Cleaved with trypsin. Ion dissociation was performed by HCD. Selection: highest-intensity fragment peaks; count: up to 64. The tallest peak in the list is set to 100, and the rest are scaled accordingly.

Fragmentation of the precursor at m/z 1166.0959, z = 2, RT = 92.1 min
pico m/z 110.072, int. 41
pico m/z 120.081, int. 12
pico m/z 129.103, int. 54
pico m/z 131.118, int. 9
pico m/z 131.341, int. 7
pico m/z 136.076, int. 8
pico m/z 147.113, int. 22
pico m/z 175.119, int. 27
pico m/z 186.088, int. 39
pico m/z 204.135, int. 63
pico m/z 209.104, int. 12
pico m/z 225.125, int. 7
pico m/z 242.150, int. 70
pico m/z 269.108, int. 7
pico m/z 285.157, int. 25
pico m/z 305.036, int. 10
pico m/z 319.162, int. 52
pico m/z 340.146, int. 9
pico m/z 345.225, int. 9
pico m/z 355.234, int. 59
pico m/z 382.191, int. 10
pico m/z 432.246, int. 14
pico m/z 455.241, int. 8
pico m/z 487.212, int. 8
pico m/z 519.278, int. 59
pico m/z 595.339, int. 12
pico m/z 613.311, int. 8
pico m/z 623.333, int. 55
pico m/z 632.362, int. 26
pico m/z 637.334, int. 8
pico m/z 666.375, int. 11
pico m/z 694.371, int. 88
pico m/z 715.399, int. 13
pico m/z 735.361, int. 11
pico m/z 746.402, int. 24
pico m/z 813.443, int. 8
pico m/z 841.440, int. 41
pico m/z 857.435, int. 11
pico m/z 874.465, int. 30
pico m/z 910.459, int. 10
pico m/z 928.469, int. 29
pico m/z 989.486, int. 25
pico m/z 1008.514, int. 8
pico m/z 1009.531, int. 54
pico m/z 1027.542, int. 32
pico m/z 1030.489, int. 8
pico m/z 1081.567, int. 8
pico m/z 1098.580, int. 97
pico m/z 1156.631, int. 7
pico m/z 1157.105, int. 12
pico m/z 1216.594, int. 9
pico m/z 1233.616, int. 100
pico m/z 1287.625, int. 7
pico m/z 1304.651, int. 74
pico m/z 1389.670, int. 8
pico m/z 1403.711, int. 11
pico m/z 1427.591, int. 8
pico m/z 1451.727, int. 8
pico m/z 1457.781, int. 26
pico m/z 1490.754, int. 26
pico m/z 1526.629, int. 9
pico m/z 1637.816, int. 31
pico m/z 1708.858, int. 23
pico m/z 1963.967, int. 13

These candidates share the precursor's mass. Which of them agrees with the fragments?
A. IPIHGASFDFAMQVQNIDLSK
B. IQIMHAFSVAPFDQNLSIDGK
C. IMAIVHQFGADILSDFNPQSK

Selected: B, IQIMHAFSVAPFDQNLSIDGK. b and y ions with a match: 2 for A, 23 for B and 2 for C.

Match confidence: 0.99
Assigned peaks: Imm-H 110.072, Imm-F 120.081, y(1)-H2O 129.103, y(1) 147.113, y(2) 204.135, internal HA 209.104, b(2)-NH3 225.125, b(2) 242.150, internal MH 269.108, y(3) 319.162, internal MHA 340.146, b(3) 355.234, internal IMH 382.191, y(4) 432.246, internal MHAF 487.212, y(5) 519.278, a(5) 595.339, b(5) 623.333, y(6) 632.362, a(6) 666.375, b(6) 694.371, y(7) 746.402, a(7) 813.443, b(7) 841.440, y(8)-NH3 857.435, y(8) 874.465, b(8)-H2O 910.459, b(8) 928.469, y(9) 989.486, b(9)-H2O 1009.531, b(9) 1027.542, b(10) 1098.580, y(11)-NH3 1216.594, y(11) 1233.616, y(12)-NH3 1287.625, y(12) 1304.651, y(13) 1403.711, y(14) 1490.754, y(15) 1637.816, y(16) 1708.858